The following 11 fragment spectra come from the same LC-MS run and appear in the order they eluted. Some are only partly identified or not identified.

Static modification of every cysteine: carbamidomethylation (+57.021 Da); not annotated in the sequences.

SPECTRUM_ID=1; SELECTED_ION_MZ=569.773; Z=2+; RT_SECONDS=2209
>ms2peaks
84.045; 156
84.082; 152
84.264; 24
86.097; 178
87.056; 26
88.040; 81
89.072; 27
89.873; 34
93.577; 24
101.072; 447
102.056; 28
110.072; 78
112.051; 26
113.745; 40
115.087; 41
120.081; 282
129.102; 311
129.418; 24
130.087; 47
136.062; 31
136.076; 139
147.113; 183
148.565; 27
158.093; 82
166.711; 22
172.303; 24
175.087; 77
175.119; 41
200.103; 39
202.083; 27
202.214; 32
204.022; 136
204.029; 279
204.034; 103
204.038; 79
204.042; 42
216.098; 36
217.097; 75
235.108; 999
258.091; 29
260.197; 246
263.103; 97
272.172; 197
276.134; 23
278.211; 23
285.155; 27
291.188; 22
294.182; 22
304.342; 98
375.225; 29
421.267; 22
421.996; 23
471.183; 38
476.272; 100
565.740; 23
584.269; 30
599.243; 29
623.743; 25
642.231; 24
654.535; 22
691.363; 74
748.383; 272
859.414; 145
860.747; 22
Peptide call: DFQGSQTDLK
Match probability: 98%
Chemical formula: C48H75N13O19 | Bond coverage: 7 of 9 | Measured neutral mass: 1137.531 Da
Peaks accounted for: [(84.045, "immonium Q-NH3"), (84.082, "immonium K-NH3"), (86.097, "immonium L/I"), (88.040, "a1"), (101.072, "immonium Q"), (120.081, "immonium F"), (129.102, "y1-H2O"), (130.087, "y1-NH3"), (147.113, "y1"), (216.098, "internal SQ"), (235.108, "a2"), (260.197, "y2"), (263.103, "b2"), (276.134, "internal FQ"), (375.225, "y3"), (476.272, "y4"), (691.363, "y6"), (748.383, "y7"), (859.414, "y8-NH3")]

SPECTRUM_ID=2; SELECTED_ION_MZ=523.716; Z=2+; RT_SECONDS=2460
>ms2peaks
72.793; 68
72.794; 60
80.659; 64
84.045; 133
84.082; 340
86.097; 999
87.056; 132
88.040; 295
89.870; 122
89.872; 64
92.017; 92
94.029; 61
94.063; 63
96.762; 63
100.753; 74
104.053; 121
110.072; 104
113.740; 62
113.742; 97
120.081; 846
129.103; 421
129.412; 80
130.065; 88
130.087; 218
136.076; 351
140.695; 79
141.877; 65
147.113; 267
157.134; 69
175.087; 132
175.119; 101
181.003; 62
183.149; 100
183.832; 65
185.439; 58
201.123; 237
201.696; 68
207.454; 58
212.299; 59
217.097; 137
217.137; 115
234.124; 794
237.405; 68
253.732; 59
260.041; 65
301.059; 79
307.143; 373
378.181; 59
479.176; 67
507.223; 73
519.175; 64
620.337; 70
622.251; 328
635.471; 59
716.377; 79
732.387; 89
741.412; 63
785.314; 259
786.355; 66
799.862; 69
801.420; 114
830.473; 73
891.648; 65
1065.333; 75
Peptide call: NFYDEACK
Match probability: 95%
Chemical formula: C45H63N11O16S | Bond coverage: 6 of 7 | Measured neutral mass: 1045.417 Da
Peaks accounted for: [(84.045, "immonium E-H2O"), (84.082, "immonium K-NH3"), (87.056, "a1"), (88.040, "immonium D"), (120.081, "immonium F"), (129.103, "y1-H2O"), (130.087, "y1-NH3"), (136.076, "immonium Y"), (147.113, "y1"), (234.124, "a2"), (307.143, "y2"), (378.181, "y3"), (479.176, "internal YDEA"), (507.223, "y4"), (622.251, "y5"), (785.314, "y6")]

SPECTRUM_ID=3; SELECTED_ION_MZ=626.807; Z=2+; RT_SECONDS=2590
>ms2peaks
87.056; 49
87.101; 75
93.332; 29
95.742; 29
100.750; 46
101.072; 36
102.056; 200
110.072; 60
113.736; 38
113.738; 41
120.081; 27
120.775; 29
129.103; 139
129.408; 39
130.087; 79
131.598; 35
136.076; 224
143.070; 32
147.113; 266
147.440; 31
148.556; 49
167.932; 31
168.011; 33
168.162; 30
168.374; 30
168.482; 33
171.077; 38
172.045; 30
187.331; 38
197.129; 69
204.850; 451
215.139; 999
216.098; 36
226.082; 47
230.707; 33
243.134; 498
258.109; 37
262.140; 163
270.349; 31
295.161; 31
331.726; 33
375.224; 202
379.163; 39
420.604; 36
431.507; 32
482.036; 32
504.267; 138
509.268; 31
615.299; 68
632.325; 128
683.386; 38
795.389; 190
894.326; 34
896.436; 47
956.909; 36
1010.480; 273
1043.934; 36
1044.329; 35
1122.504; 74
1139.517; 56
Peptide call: no reliable match
Measured neutral mass: 1251.599 Da

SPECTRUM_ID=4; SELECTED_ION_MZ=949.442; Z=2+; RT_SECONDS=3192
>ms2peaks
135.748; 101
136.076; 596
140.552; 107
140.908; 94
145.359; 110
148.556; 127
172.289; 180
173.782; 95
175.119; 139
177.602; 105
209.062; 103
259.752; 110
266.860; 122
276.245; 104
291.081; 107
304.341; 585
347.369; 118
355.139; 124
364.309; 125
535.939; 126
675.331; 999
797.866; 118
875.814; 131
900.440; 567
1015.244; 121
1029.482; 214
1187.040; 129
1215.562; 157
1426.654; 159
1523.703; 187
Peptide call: YGGPPPNWEGPAPGTGSEK
Match probability: 90%
Chemical formula: C85H120N22O28 | Bond coverage: 6 of 18 | Measured neutral mass: 1896.869 Da
Peaks accounted for: [(136.076, "immonium Y"), (675.331, "y7"), (900.440, "y10"), (1029.482, "y11"), (1215.562, "y12"), (1426.654, "y14"), (1523.703, "y15")]

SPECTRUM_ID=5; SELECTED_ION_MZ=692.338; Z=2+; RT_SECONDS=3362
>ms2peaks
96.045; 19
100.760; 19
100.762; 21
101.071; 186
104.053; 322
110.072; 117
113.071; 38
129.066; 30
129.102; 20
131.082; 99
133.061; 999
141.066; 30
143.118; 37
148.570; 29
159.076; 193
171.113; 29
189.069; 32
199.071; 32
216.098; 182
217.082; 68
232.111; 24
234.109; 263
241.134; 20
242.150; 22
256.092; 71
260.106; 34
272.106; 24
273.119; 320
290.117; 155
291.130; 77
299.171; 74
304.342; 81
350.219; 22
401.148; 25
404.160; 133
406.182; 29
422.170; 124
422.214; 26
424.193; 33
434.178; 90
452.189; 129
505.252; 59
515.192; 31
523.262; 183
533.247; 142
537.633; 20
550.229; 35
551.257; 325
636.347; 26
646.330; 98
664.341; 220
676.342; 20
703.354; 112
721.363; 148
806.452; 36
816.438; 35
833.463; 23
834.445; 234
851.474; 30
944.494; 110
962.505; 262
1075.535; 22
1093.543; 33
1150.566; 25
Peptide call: no confident match
Measured neutral mass: 1382.661 Da

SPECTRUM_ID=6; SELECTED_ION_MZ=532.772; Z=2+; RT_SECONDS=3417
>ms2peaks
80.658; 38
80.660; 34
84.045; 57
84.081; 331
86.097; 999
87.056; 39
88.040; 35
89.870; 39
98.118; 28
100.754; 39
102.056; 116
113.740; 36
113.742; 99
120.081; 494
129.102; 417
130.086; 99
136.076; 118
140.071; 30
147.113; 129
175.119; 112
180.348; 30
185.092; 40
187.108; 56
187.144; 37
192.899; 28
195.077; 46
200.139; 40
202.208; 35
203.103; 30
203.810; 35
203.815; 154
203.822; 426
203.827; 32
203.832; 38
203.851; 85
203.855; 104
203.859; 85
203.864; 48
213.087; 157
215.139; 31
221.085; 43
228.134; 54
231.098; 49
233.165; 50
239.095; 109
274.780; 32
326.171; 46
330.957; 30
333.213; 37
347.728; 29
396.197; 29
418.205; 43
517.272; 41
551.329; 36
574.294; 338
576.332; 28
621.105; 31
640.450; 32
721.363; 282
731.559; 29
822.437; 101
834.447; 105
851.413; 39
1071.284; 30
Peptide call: unidentified
Measured neutral mass: 1063.529 Da

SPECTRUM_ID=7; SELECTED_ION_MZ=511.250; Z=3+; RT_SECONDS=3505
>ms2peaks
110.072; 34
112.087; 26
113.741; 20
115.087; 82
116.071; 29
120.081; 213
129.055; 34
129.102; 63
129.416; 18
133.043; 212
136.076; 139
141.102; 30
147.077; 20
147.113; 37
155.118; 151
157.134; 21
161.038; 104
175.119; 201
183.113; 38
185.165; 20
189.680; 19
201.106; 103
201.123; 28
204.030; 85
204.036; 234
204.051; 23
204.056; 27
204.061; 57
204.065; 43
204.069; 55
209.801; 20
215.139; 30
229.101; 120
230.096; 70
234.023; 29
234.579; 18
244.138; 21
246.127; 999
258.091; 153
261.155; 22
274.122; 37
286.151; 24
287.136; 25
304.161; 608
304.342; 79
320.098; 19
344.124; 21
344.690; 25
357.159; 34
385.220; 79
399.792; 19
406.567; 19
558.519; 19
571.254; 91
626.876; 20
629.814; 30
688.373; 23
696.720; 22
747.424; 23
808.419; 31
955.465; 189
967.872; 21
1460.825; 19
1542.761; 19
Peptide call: CLPCVVDIRDER
Match probability: 50%
Measured neutral mass: 1530.728 Da
Peaks accounted for: [(112.087, "immonium R-NH3"), (133.043, "a1"), (175.119, "y1"), (230.096, "internal PC-CO"), (246.127, "a2"), (258.091, "internal PC"), (274.122, "b2"), (286.151, "y2-H2O"), (287.136, "y2-NH3"), (304.161, "y2"), (344.690, "y5^2"), (357.159, "internal PCV"), (385.220, "internal DIR"), (571.254, "internal PCVVD"), (629.814, "y10^2"), (688.373, "y5")]

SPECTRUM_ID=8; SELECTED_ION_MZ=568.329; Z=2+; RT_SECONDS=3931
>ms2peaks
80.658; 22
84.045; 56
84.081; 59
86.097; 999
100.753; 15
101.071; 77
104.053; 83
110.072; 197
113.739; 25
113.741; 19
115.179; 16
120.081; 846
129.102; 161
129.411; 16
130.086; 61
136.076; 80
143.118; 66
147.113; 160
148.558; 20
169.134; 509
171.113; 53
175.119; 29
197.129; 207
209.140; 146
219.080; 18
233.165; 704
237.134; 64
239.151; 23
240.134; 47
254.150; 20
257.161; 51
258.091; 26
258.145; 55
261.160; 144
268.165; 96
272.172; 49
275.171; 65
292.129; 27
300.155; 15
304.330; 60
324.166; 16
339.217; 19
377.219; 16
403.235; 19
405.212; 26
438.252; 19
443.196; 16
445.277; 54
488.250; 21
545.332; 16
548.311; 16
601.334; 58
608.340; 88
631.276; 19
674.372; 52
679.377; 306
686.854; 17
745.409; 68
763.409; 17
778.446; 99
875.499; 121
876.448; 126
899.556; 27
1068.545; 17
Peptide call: FLPVAYGIQK
Match probability: 99%
Chemical formula: C56H86N12O13 | Bond coverage: 7 of 9 | Measured neutral mass: 1134.643 Da
Peaks accounted for: [(84.045, "immonium Q-NH3"), (84.081, "immonium K-NH3"), (86.097, "immonium L/I"), (101.071, "immonium Q"), (120.081, "immonium F"), (129.102, "y1-H2O"), (130.086, "y1-NH3"), (136.076, "immonium Y"), (143.118, "internal VA-CO"), (147.113, "y1"), (169.134, "internal PV-CO"), (171.113, "internal VA"), (197.129, "internal PV"), (233.165, "a2"), (257.161, "y2-H2O"), (258.145, "y2-NH3"), (261.160, "b2"), (268.165, "internal PVA"), (275.171, "y2"), (292.129, "internal AYG"), (405.212, "internal AYGI"), (438.252, "y8^2"), (445.277, "y4"), (488.250, "internal PVAYG"), (601.334, "internal PVAYGI"), (608.340, "y5"), (679.377, "y6"), (778.446, "y7"), (875.499, "y8")]
Looks chimeric with: FIMAEGELVK/2 at m/z 568.81, with y5 545.332, y6 674.372, y7 745.409, y8 876.448

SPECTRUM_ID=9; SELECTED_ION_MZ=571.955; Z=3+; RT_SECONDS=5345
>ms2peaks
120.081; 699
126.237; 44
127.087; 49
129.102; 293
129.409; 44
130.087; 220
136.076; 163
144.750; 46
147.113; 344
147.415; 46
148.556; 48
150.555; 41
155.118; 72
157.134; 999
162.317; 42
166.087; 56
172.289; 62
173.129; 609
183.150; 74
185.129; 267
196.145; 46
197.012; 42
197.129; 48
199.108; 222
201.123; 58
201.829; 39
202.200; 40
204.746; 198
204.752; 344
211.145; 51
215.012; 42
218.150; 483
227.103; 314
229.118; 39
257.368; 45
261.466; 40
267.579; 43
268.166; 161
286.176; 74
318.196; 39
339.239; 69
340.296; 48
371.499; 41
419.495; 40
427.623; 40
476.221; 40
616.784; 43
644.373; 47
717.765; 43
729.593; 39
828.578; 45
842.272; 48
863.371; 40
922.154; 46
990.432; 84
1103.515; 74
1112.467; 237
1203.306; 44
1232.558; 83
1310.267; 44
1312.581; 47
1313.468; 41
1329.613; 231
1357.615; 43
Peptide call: unidentified
Measured neutral mass: 1712.843 Da

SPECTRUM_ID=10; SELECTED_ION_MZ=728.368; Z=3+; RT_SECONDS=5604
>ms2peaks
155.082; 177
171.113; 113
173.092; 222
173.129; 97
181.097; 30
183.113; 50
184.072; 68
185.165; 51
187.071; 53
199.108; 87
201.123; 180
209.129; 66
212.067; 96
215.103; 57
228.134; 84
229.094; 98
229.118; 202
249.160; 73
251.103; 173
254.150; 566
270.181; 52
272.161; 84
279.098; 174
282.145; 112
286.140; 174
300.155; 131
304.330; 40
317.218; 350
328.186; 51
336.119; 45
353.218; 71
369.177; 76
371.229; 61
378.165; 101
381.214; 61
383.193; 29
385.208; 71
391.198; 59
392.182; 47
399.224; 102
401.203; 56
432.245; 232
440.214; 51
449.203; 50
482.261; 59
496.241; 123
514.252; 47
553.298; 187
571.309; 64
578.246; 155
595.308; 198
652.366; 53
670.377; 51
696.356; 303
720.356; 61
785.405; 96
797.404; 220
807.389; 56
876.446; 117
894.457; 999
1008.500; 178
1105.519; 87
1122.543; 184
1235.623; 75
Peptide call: no peptide assigned
Measured neutral mass: 2182.082 Da

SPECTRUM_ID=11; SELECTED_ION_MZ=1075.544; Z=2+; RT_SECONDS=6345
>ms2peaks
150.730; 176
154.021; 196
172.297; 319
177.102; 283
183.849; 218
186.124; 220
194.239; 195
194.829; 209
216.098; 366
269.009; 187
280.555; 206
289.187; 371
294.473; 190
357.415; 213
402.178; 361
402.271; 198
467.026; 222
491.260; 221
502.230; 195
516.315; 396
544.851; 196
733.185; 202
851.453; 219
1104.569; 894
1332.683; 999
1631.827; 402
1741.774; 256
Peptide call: GFTNVDALDISQEMLNLAAK
Match probability: 90%
Chemical formula: C93H152N24O32S | Bond coverage: 6 of 19 | Measured neutral mass: 2149.073 Da
Peaks accounted for: [(177.102, "a2"), (216.098, "internal TN"), (289.187, "y3"), (402.178, "b4-H2O"), (402.271, "y4"), (502.230, "b5-NH3"), (516.315, "y5"), (1104.569, "y10"), (1332.683, "y12"), (1631.827, "y15")]

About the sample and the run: Digested with trypsin. The instrument used was Q Exactive.